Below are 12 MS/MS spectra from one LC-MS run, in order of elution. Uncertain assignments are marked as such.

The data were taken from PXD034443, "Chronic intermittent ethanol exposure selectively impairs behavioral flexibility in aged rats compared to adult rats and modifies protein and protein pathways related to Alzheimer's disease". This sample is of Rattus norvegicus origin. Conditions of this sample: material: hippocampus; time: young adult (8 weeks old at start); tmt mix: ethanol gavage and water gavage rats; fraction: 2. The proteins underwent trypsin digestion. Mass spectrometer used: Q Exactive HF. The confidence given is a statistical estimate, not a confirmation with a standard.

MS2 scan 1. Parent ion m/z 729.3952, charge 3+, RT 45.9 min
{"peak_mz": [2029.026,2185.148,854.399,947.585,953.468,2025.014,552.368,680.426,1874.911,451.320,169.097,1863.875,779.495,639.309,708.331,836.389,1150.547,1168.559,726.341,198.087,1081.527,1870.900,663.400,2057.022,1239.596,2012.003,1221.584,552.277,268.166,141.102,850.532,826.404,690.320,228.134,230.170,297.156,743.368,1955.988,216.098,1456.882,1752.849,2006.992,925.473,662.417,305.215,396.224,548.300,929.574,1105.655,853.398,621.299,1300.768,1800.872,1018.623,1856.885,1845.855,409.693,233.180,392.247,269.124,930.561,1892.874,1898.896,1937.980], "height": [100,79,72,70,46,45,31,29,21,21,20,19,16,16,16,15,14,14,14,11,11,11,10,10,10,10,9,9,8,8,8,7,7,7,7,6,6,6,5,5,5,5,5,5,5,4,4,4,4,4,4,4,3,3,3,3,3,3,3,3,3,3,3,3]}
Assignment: no reliable match
Observed mass: 2185.164 Da

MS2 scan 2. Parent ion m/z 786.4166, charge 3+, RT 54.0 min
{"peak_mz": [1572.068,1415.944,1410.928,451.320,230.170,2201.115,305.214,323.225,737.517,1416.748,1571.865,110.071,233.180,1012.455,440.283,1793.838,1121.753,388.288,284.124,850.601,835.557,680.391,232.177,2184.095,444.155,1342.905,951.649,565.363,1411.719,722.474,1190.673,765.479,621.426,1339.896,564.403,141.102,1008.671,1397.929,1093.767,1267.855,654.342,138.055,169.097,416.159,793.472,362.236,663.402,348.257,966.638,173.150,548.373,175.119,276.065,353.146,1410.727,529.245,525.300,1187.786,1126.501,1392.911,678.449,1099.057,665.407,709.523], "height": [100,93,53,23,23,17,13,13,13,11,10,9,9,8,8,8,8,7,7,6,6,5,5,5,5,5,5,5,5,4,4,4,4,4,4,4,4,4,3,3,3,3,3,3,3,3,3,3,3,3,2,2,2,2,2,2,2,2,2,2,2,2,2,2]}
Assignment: none found
Observed mass: 2356.228 Da

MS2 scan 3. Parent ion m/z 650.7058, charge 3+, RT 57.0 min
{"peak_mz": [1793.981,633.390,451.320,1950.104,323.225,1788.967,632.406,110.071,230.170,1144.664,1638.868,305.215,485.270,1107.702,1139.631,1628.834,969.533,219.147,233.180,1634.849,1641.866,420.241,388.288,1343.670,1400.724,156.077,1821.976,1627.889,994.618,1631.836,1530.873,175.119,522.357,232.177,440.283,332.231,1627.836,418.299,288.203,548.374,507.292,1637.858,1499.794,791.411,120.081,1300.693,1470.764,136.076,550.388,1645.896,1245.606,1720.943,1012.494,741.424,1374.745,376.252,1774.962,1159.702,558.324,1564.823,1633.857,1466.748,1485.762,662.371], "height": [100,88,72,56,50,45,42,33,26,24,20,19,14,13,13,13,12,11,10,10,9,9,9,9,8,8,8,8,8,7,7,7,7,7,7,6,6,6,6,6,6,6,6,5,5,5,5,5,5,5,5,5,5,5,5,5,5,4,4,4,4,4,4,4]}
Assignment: none found
Observed mass: 1949.096 Da

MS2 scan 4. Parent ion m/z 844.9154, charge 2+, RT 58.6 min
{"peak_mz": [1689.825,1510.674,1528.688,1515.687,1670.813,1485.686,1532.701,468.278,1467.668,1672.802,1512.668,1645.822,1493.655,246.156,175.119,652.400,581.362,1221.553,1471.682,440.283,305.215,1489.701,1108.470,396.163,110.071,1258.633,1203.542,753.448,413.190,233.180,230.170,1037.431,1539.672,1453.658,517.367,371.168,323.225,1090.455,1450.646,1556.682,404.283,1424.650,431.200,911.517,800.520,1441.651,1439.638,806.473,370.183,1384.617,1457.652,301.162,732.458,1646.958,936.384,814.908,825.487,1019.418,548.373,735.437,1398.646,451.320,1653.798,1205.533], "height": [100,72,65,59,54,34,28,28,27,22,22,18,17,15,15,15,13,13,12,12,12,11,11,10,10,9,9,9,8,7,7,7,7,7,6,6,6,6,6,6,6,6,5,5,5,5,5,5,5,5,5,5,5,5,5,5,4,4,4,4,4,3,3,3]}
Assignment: unassigned
Observed mass: 1687.816 Da

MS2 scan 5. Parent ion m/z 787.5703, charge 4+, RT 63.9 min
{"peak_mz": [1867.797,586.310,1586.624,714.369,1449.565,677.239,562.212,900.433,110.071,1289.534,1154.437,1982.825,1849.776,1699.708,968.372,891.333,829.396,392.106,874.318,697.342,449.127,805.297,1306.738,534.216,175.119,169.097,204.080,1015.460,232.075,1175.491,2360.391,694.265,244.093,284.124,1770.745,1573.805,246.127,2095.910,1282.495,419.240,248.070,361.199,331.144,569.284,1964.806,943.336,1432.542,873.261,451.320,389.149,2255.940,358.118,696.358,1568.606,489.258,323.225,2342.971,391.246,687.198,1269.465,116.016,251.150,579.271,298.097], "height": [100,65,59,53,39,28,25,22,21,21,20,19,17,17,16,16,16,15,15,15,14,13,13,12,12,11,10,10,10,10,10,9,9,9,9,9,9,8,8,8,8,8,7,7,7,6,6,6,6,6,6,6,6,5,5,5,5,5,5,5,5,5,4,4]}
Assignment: no reliable match
Observed mass: 3146.252 Da

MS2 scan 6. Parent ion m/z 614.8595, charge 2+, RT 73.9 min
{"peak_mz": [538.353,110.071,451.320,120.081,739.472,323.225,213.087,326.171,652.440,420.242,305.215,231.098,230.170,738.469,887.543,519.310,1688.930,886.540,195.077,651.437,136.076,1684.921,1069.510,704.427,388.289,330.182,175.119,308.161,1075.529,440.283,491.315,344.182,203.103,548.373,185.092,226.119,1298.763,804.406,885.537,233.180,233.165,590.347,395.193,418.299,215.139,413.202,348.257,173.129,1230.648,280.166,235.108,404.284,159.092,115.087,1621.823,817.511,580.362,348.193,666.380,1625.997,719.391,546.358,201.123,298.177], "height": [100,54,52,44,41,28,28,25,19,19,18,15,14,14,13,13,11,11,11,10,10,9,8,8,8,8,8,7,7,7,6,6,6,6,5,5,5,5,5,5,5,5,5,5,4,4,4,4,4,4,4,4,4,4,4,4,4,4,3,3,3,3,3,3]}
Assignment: unidentified
Observed mass: 1227.704 Da

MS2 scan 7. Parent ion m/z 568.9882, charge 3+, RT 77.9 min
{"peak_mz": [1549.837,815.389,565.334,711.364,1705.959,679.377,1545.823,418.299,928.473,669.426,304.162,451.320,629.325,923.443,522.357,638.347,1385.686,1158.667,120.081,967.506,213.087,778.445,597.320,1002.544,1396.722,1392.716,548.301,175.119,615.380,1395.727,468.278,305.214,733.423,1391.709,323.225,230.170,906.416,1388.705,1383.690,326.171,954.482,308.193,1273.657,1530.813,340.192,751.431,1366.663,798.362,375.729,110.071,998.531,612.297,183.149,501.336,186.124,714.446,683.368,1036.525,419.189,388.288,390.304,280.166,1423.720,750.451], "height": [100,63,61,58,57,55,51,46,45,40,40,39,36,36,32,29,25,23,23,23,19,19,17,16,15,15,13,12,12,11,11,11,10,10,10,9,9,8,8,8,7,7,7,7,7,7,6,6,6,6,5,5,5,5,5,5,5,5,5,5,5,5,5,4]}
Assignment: (tmtpro)-YENPDLFAK(tmtpro) (probable, 95%)
Modifications: a TMTpro tag on the N-terminus and a TMTpro tag on K9; Observed mass: 1703.943 Da
Peak labels: 120.081 imm F, 305.214 intact tag, 326.171 internal-PDL, 451.320 y1, 468.278 b1, 522.357 y2, 597.320 b2, 669.426 y3, 683.368 a3, 711.364 b3, 906.416 b5-NH3, 923.443 b5, 1036.525 b6
Another precursor seems to contribute: (tmtpro)-IM(ox)NVIGEPIDER, 3+, precursor 569.31. Ions: 175.119 y1, 304.162 y2, 419.189 y3, 565.334 b2, 629.325 y5, 679.377 b3, 778.445 b4, 815.389 y7, 928.473 y8

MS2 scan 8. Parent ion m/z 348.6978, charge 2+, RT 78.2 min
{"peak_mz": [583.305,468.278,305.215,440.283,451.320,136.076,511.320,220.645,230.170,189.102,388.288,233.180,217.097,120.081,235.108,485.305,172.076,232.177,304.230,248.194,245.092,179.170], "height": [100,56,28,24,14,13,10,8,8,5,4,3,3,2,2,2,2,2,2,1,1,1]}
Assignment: unidentified
Observed mass: 695.381 Da

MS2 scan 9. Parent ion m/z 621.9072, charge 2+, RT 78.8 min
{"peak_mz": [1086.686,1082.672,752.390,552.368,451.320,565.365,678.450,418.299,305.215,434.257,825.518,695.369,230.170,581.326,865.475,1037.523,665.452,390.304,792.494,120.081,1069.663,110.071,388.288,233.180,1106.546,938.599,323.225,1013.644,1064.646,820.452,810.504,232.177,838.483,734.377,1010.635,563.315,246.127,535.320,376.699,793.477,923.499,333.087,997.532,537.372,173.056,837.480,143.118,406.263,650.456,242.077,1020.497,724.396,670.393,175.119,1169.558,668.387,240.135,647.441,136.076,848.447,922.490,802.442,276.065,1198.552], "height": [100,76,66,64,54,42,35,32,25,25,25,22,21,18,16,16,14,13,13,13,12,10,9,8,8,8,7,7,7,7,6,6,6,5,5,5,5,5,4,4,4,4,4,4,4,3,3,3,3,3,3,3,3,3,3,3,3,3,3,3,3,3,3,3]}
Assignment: not identified
Observed mass: 1241.800 Da

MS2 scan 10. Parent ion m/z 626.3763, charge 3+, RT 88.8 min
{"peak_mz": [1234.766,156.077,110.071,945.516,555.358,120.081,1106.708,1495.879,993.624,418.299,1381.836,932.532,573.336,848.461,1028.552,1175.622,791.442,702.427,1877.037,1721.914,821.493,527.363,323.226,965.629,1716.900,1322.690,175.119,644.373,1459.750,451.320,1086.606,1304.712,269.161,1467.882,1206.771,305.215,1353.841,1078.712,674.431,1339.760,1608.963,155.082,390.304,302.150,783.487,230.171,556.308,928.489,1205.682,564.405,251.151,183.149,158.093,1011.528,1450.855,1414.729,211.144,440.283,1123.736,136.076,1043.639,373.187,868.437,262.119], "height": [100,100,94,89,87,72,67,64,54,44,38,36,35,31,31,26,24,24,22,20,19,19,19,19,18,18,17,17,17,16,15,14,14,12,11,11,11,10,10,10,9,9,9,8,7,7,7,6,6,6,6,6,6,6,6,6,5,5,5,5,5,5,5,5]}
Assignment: unassigned
Observed mass: 1876.107 Da

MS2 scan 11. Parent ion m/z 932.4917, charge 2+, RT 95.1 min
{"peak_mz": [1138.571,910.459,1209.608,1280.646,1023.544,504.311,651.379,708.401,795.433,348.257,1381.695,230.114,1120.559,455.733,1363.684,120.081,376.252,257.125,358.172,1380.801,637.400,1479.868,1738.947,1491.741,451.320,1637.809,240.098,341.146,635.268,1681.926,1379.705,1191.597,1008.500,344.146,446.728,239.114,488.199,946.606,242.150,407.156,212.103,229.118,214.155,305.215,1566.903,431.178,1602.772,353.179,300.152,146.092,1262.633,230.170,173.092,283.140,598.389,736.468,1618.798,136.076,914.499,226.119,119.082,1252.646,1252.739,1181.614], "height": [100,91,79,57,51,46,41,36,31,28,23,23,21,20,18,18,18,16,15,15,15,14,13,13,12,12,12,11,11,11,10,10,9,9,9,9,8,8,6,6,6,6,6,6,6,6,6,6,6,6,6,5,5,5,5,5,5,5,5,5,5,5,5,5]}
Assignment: no confident match
Observed mass: 1862.969 Da

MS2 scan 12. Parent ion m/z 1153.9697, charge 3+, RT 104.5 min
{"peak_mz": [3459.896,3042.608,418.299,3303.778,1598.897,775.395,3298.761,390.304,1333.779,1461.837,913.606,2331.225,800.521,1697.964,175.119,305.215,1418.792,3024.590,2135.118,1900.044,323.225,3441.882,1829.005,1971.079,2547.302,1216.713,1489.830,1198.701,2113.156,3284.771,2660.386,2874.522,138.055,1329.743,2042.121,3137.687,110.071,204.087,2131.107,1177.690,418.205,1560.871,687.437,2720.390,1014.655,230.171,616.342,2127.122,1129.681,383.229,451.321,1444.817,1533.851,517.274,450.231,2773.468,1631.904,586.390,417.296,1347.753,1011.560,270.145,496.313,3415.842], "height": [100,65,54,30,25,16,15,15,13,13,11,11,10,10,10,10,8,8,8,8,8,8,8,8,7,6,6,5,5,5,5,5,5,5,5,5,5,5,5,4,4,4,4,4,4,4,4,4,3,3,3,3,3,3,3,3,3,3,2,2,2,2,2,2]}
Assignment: none found
Observed mass: 3458.887 Da